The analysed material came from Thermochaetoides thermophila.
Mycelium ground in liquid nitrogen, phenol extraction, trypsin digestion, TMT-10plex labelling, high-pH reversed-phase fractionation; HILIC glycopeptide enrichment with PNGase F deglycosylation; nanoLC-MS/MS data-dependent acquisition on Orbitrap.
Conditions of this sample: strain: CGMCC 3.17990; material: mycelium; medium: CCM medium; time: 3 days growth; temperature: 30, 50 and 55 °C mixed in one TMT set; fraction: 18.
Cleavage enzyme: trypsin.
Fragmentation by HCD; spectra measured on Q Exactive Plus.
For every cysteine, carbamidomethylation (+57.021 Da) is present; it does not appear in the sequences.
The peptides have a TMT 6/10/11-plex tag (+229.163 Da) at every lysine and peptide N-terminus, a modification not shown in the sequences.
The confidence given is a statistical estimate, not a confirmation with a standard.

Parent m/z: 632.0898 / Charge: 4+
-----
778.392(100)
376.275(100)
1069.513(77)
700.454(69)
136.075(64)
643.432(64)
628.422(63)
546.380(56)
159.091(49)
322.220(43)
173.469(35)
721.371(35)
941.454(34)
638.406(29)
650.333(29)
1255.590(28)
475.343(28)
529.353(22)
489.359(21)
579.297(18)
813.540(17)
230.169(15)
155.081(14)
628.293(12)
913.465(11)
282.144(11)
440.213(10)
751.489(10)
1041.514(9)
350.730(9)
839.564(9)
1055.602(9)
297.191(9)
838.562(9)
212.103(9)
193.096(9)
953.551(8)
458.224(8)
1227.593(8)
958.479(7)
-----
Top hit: FSDAAGYQWPTTSALGPGIK
ID confidence: 99%
PTMs: only the fixed ones | Molecular formula: C111[13C]8H179N25[15N]2O33 | Theoretical neutral mass: 2524.3368 Da | Precursor error: -2.6 ppm | Share of listed intensity explained: 78% | Bond coverage: 13 of 19 | Protein's organism: Chaetomium thermophilum | Precursor neutral mass: 2524.330 Da | Stretches of unproven order: F1-D3, P10-A14
Identified fragments: 136.075 -> Imm-Y | 155.081 -> internal GP | 159.091 -> Imm-W | 212.103 -> internal GPG | 230.169 -> cleaved tag | 322.220 -> y4++ | 350.730 -> y5++ | 376.275 -> y1 | 458.224 -> internal PTTSA | 489.359 -> y2 | 529.353 -> y3-NH3 | 546.380 -> y3 | 579.297 -> b3 | 643.432 -> y4 | 650.333 -> b4 | 700.454 -> y5 | 721.371 -> b5 | 778.392 -> b6 | 813.540 -> y6 | 913.465 -> a7 | 941.454 -> b7 | 1041.514 -> a8 | 1069.513 -> b8 | 1227.593 -> a9 | 1255.590 -> b9